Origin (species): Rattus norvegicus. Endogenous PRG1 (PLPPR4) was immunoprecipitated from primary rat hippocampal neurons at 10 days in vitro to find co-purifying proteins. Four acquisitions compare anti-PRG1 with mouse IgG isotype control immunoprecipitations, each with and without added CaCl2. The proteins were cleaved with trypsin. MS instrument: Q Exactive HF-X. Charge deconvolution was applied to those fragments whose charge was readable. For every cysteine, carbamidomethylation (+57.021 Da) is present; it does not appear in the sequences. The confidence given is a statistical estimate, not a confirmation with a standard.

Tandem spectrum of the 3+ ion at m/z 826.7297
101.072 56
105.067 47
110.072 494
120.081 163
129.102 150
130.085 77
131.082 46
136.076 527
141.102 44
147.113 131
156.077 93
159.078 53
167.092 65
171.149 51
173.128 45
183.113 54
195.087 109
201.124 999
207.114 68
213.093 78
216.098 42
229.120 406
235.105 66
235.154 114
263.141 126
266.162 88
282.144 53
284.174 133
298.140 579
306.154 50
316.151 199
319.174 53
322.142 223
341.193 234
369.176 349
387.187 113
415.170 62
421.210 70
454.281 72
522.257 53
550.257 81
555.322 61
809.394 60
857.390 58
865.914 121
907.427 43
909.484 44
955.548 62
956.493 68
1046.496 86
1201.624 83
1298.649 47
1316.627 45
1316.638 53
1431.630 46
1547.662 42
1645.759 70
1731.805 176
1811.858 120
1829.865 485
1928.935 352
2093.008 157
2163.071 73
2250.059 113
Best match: DLSAYVVNNADDMDRIMTLGHK, probability 99%
Modifications: none
Formula: C104H168N30O36S2
Theoretical neutral mass: 2477.1679 Da
Error: -0.3 ppm
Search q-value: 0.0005
Neutral mass: 2477.167 Da
Residues whose order the peaks leave open: D1-L2, N8-D11, M13-D14, R15-M17
Assigned peaks: 110.072 -> imm. H, 129.102 -> y1-H2O, 130.085 -> y1-NH3, 131.082 -> int SA-CO, 136.076 -> imm. Y, 147.113 -> y1, 159.078 -> int SA, 167.092 -> int GH-CO, 195.087 -> int GH, 201.124 -> a2, 229.120 -> b2, 263.141 -> int YV, 266.162 -> y2-H2O, 284.174 -> y2, 298.140 -> b3-H2O, 316.151 -> b3, 322.142 -> int SAY, 341.193 -> y3, 369.176 -> b4-H2O, 387.187 -> b4, 421.210 -> int SAYV, 454.281 -> y4, 522.257 -> a5, 550.257 -> b5, 555.322 -> y5, 857.390 -> y15-NH3²⁺, 865.914 -> y15²⁺, 955.548 -> y8, 1046.496 -> y18²⁺, 1201.624 -> y10, 1298.649 -> y11-H2O, 1316.638 -> y11, 1811.858 -> y16-H2O, 1829.865 -> y16, 1928.935 -> y17, 2163.071 -> y19, 2250.059 -> y20